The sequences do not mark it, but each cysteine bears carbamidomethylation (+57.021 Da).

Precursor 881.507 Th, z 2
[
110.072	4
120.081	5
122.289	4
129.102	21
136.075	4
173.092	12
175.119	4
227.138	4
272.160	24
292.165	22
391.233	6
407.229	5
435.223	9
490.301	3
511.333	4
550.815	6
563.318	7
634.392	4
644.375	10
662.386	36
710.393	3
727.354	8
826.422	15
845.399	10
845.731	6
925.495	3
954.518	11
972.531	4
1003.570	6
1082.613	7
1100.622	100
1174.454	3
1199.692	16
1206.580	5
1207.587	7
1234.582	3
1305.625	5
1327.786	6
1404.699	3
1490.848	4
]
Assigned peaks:
m/z 511.333: y4
m/z 1100.622: y9
m/z 550.815: y9²⁺
m/z 1199.692: y10 +V
m/z 1327.786: y11 +K
m/z 1490.848: y12 +Y
m/z 173.092: b2 +TA
m/z 272.160: b3 +V
m/z 435.223: b4 +Y
m/z 563.318: b5 +K
m/z 662.386: b6 +V
m/z 129.102: y1-H2O
m/z 1082.613: y9-H2O
m/z 644.375: b6-H2O
m/z 407.229: a4
m/z 634.392: a6
m/z 292.165: int(YK)
m/z 391.233: int(VYK)
m/z 490.301: int(VYKV)
m/z 727.354: int(PPFTFH)
m/z 110.072: imm. H
m/z 120.081: imm. F
m/z 136.075: imm. Y
Hits:
1. TAVYKVPPFTFHVKK | 0.99
Explained intensity: 77%; Backbone bonds with an ion: 6 of 14; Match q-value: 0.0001; Source protein: Caveolae-associated protein 1 (CAVIN1, Q6NZI2); Residues: 313-327; Species: Homo sapiens; Neutral mass: 1760.999 Da

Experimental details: Taxonomy: Homo sapiens. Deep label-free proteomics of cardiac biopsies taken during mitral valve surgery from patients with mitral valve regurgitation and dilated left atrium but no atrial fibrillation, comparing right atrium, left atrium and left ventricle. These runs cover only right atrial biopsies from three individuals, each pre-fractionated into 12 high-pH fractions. The sample: material: right atrium biopsy; clinical group: mitral valve regurgitation; fraction: 8. The protease here was trypsin. MS instrument: Q Exactive | fragmentation: HCD.